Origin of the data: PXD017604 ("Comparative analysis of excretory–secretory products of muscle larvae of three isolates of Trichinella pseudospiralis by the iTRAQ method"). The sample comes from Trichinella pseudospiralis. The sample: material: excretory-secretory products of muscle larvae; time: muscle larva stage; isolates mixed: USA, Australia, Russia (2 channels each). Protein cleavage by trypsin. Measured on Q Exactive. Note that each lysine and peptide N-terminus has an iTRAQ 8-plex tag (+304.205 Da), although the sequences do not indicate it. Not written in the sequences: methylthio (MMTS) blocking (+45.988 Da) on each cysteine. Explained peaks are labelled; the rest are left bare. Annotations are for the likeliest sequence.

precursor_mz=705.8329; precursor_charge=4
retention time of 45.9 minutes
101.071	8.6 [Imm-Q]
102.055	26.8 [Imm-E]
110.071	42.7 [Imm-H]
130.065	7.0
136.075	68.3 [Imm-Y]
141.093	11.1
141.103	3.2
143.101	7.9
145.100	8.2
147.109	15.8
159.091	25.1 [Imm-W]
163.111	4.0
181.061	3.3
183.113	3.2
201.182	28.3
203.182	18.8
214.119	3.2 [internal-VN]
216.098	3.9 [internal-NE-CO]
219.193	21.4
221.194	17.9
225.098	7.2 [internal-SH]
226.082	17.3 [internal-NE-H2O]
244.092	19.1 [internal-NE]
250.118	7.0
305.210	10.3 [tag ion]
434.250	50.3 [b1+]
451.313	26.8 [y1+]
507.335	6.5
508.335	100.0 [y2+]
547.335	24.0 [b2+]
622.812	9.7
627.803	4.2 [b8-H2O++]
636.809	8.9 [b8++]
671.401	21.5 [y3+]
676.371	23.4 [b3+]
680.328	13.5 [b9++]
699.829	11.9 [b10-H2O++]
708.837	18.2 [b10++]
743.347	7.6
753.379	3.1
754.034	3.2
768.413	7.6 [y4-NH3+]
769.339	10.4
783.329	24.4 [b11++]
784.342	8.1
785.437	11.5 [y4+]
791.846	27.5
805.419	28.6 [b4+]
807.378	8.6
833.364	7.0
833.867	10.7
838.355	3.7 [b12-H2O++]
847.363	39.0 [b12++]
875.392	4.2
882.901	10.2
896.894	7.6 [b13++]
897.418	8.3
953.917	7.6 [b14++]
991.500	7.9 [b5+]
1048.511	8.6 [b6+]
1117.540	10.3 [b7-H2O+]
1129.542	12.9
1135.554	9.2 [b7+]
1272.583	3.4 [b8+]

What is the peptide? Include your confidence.
#1 EIEEWGSHSGCQVNENYGK: 0.99

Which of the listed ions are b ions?
b1, b2, b3, b4, b5, b6, b7, b8, b9, b10, b11, b12, b13 and b14.

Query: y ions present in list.
y1, y2, y3 and y4.

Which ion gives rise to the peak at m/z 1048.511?
Assignment for m/z 1048.511: b6+, i.e. the first 6 residues (EIEEWG), charge 1+.

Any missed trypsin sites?
Zero.